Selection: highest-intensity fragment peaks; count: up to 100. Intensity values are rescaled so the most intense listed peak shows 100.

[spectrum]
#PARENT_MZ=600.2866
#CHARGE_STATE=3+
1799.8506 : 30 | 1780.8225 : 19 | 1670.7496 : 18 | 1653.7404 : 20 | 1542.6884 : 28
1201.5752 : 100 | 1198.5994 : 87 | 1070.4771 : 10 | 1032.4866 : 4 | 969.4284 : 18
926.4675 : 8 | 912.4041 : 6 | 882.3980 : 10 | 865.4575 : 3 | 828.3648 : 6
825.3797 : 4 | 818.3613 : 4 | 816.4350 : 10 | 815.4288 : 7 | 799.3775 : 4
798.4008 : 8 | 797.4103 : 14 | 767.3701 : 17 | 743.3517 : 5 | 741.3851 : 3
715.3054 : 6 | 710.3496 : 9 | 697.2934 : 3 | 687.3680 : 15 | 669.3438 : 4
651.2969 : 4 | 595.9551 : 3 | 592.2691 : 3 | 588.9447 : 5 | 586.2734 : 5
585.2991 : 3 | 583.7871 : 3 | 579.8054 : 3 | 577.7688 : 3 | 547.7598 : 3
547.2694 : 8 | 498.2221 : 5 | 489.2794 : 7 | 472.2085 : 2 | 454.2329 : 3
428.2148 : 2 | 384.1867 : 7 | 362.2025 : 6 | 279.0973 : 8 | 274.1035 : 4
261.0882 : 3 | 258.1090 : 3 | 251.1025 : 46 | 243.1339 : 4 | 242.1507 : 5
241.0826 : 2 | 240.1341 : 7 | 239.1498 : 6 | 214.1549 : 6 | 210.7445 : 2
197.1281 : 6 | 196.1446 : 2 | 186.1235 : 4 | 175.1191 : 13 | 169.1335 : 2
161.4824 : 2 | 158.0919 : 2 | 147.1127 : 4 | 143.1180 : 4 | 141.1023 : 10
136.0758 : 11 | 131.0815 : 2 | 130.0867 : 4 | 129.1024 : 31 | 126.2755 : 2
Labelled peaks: y1 147.1127, y3 489.2794, y5 767.3701, y5++ 384.1867, y6 882.3980, y7 969.4284, y8 1070.4771, y9++ 586.2734, y11++ 715.3054, y12 1542.6884, y13 1670.7496, b9 1032.4866, y1-H2O 129.1024, y1-NH3 130.0867, y13-NH3 1653.7404, b2-H2O 239.1498, b2-NH3 240.1341, b13-NH3++ 818.3613, imm Y 136.0758
Best hit: KQIEETTSDYDRE[Carbamidomethyl]K (prob. 0.70)
Neutral mass: 1797.838 Da

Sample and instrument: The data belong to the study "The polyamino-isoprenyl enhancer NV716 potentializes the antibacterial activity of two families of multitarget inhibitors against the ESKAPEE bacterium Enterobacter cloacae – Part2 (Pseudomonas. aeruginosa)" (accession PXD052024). The sample was sourced from Pseudomonas aeruginosa BWHPSA046. Sample details: strain: PAO1; material: total cell lysate; extract: streptavidin enrichment of desthiobiotin-clicked proteins. Protein digestion was performed with trypsin. The data come from Q Exactive Plus. The software merged each recognised isotope cluster into one peak at charge 1.